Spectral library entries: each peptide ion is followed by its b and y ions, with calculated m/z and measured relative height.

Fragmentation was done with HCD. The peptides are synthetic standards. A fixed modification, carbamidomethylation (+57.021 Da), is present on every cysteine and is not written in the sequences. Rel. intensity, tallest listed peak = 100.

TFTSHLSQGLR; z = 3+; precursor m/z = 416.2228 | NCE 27
1. 175.119(8) y1
2. 249.123(16) b2
3. 288.203(1) y2
4. 345.224(13) y3
5. 405.733(85) y7 2+
6. 449.249(30) y8 2+
7. 473.283(12) y4
8. 499.773(100) y9 2+
9. 560.315(69) y5
10. 573.307(35) y10 2+
11. 673.399(50) y6
12. 810.458(10) y7
13. 897.490(5) y8

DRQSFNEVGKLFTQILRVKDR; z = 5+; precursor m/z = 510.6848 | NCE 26
1. 175.119(6) y1
2. 244.117(3) b4 2+
3. 272.135(3) b2
4. 317.651(3) b5 2+
5. 337.209(2) y5 2+
6. 343.217(1) y8 3+
7. 374.672(7) b6 2+
8. 376.900(3) y9 3+
9. 393.751(9) y6 2+
10. 400.194(8) b3
11. 439.194(15) b7 2+
12. 450.293(19) y7 2+
13. 487.226(43) b4
14. 506.316(4) y12 3+
15. 514.322(20) y8 2+
16. 525.323(100) y13 3+
17. 558.346(86) y14 3+
18. 564.846(13) y9 2+
19. 601.360(58) y15 3+
20. 634.294(25) b5
21. 637.828(3) b11 2+
22. 638.380(13) y10 2+
23. 639.374(90) y16 3+
24. 688.397(3) y17 3+
25. 694.922(18) y11 2+
26. 711.362(2) b12 2+
27. 748.337(8) b6
28. 758.970(1) y12 2+
29. 787.480(6) y13 2+
30. 837.015(3) y14 2+
31. 877.380(7) b7

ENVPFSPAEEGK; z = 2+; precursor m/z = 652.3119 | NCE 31
1. 147.113(2) y1
2. 204.134(3) y2
3. 244.093(73) b2
4. 333.177(3) y3
5. 343.161(10) b3
6. 462.219(3) y4
7. 481.235(33) y9 2+
8. 530.769(3) y10 2+
9. 533.257(1) y5
10. 630.309(29) y6
11. 717.341(24) y7
12. 864.410(13) y8
13. 961.463(100) y9
14. 1060.531(3) y10

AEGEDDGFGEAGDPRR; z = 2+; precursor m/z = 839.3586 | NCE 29
1. 175.119(18) y1
2. 201.087(3) b2
3. 258.108(3) b3
4. 428.273(100) y3
5. 502.178(3) b5
6. 502.749(2) y9 2+
7. 531.260(49) y10 2+
8. 588.773(19) y11 2+
9. 617.205(4) b6
10. 646.287(6) y12 2+
11. 671.358(4) y6
12. 674.226(3) b7
13. 739.319(20) y14 2+
14. 857.422(2) y8
15. 878.316(2) b9
16. 1007.359(5) b10
17. 1061.512(5) y10
18. 1078.396(2) b11
19. 1135.417(2) b12
20. 1250.444(26) b13

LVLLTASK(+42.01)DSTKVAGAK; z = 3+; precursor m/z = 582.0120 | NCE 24
1. 213.160(20) b2
2. 326.244(9) b3
3. 439.328(2) b4
4. 523.796(1) y10 2+
5. 567.312(7) y11 2+
6. 602.830(13) y12 2+
7. 653.354(47) y13 2+
8. 709.896(33) y14 2+
9. 766.438(100) y15 2+
10. 815.972(6) y16 2+

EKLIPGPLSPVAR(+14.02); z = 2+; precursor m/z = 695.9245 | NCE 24
1. 258.145(9) b2
2. 371.229(12) b3
3. 454.272(5) y9 2+
4. 484.313(45) b4
5. 510.814(5) y10 2+
6. 581.366(1) b5
7. 638.387(1) b6
8. 753.462(2) y7
9. 810.483(3) y8
10. 907.536(100) y9
11. 1020.620(5) y10
12. 1133.704(3) y11

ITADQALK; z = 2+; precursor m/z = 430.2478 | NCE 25
1. 147.113(5) y1
2. 215.139(38) b2
3. 260.197(3) y2
4. 331.234(3) y3
5. 373.706(6) y7 2+
6. 459.293(7) y4
7. 574.320(11) y5
8. 600.299(2) b6
9. 645.357(100) y6
10. 746.404(85) y7

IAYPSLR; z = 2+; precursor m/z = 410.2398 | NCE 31
1. 175.119(13) y1
2. 185.128(26) b2
3. 236.648(20) y4 2+
4. 288.203(2) y2
5. 318.179(4) y5 2+
6. 375.235(10) y3
7. 472.288(100) y4
8. 635.351(52) y5
9. 706.388(47) y6

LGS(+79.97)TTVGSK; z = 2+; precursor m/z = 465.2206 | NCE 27
1. 147.113(16) y1
2. 171.113(58) b2
3. 234.145(10) y2
4. 291.166(73) y3
5. 338.111(17) b3
6. 390.235(27) y4
7. 491.282(30) y5
8. 592.330(34) y6
9. 759.328(53) y7
10. 816.350(100) y8

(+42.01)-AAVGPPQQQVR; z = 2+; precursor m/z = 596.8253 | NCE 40
1. 175.119(43) y1
2. 185.092(57) b2
3. 274.187(7) y2
4. 284.160(28) b3
5. 341.182(8) b4
6. 378.212(37) y6 2+
7. 402.246(9) y3
8. 426.738(38) y7 2+
9. 530.305(19) y4
10. 658.363(23) y5
11. 755.416(100) y6
12. 852.469(64) y7
13. 909.490(90) y8
14. 1008.559(6) y9